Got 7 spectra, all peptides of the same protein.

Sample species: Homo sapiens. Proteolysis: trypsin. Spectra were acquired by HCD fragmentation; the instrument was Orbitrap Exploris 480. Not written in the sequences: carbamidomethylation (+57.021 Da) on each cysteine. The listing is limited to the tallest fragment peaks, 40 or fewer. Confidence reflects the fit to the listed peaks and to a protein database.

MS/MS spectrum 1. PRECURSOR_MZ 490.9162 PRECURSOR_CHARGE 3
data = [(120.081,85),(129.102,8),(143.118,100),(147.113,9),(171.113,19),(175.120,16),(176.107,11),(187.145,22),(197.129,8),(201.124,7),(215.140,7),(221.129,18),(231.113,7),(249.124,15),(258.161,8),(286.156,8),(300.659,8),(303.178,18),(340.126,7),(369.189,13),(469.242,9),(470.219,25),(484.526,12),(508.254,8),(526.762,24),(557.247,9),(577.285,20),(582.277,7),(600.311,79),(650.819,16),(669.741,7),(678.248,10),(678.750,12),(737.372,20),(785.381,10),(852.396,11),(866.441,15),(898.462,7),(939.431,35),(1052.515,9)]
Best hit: GIFTISDHPAEQR (firm, 99%)
Explained peaks: 120.08 imm(F), 143.12 a2, 171.11 b2, 175.12 y1, 187.15 int TI-CO, 197.13 int TI-H2O, 201.12 int IS, 215.14 int TI, 221.13 int FT-CO, 231.11 int FT-H2O, 249.12 int FT, 300.66 y5++, 303.18 y2, 340.13 int SDH, 369.19 y6++, 470.22 y8++, 526.76 y9++, 577.29 y10++, 600.31 y5, 650.82 y11++, 737.37 y6, 852.40 y7, 939.43 y8, 1052.52 y9

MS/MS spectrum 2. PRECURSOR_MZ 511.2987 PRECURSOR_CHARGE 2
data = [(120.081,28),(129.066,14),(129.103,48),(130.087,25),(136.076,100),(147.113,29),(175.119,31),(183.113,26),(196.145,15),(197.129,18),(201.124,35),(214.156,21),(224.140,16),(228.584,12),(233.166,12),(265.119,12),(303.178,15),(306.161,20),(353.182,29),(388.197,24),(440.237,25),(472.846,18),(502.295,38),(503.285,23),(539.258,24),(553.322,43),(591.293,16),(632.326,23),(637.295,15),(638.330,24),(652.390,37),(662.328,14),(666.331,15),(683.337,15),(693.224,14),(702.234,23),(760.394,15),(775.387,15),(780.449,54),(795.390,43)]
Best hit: QLQVLHQR (firm, 99%)
Explained peaks: 175.12 y1, 214.16 a2, 224.14 b2-H2O, 303.18 y2, 353.18 b3-NH3, 440.24 y3, 502.30 prec-H2O++, 553.32 y4, 652.39 y5, 780.45 y6

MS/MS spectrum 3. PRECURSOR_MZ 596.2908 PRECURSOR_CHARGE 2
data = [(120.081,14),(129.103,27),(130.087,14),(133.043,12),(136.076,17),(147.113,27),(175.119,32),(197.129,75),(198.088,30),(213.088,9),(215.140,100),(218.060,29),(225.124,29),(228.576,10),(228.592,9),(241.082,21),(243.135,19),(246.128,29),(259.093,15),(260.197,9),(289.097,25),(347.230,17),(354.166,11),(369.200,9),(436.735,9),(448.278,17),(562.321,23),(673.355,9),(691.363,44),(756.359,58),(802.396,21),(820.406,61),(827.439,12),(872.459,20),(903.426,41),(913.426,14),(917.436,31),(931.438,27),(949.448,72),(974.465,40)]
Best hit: ELEEENTSLK (firm, 99%)
Explained peaks: 129.10 y1-H2O, 130.09 y1-NH3, 147.11 y1, 215.14 a2, 225.12 b2-H2O, 241.08 int EE-H2O, 243.14 b2, 259.09 int EE, 260.20 y2, 347.23 y3, 354.17 b3-H2O, 448.28 y4, 562.32 y5, 673.36 y6-H2O, 691.36 y6, 802.40 y7-H2O, 820.41 y7, 931.44 y8-H2O, 949.45 y8

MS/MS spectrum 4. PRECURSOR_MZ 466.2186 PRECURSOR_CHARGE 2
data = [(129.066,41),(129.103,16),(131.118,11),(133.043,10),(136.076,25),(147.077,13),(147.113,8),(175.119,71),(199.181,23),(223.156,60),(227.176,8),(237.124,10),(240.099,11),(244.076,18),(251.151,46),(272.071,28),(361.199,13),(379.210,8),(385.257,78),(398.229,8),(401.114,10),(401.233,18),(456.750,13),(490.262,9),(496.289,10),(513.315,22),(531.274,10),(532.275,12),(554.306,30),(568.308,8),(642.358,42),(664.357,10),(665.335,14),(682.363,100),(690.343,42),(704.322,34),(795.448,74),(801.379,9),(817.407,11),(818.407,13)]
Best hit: ECEQPIR (firm, 98%)
Explained peaks: 133.04 imm(C(cam)), 175.12 y1, 272.07 b2-H2O, 385.26 y3, 401.11 b3-H2O, 496.29 y4-NH3, 513.32 y4, 642.36 y5

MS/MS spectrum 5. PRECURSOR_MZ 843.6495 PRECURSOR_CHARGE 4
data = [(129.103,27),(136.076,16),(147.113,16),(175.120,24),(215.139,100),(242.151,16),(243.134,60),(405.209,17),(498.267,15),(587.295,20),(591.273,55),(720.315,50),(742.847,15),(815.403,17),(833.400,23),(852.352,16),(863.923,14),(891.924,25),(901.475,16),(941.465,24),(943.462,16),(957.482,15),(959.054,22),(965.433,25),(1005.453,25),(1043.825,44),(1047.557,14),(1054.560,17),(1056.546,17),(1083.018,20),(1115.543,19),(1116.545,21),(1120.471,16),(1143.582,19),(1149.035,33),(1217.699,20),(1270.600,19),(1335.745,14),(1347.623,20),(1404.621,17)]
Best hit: LEPSEGHSQELPWVHLQGVQDGDLEADTER (firm, 99%)
Explained peaks: 175.12 y1, 215.14 a2, 242.15 int LQ, 243.13 b2, 405.21 y3, 591.27 y5, 720.32 y6, 815.40 y7-H2O, 833.40 y7, 863.92 b15++, 891.92 y16++, 941.47 y17++, 965.43 b9, 1005.45 y9, 1043.83 y28+++, 1083.02 y19++, 1120.47 y10, 1347.62 y12, 1404.62 y13
Looks chimeric with: EGEGGLSLQVEPEWR, charge 2, m/z 843.41; its peaks: 587.30 y4, 943.46 y7, 1056.55 y8, 1143.58 y9

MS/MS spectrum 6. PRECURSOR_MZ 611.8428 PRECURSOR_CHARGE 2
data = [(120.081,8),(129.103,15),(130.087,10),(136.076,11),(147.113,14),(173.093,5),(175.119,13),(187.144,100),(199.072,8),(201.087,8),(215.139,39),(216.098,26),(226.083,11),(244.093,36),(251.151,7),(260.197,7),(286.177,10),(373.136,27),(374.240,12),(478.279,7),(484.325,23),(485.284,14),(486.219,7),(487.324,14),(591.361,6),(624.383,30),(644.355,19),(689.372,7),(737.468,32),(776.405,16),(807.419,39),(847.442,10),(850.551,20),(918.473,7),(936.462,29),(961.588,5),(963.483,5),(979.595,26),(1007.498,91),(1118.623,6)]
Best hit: NEEILHLNLK (firm, 99%)
Explained peaks: 129.10 y1-H2O, 130.09 y1-NH3, 147.11 y1, 216.10 a2, 226.08 b2-H2O, 244.09 b2, 260.20 y2, 373.14 b3, 374.24 y3, 478.28 int LHLN, 486.22 b4, 487.32 y4, 624.38 y5, 737.47 y6, 850.55 y7, 961.59 y8-H2O, 963.48 b8, 979.60 y8

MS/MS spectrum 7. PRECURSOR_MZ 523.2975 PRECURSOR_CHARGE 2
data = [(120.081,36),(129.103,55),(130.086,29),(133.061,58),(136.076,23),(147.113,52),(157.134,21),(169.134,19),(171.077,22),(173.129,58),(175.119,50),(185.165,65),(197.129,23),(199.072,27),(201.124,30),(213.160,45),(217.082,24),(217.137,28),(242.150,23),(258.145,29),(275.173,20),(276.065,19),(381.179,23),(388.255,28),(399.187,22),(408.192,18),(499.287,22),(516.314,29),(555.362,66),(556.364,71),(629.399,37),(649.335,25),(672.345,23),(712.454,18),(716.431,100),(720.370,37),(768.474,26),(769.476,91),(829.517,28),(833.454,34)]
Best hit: ESLSLQLQK (firm, 99%)
Explained peaks: 129.10 y1-H2O, 130.09 y1-NH3, 147.11 y1, 199.07 b2-H2O, 217.08 b2, 258.15 y2-NH3, 275.17 y2, 388.26 y3, 399.19 b4-H2O, 499.29 y4-NH3, 516.31 y4, 629.40 y5, 716.43 y6, 829.52 y7

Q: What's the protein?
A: Pericentrin (PCNT, O95613).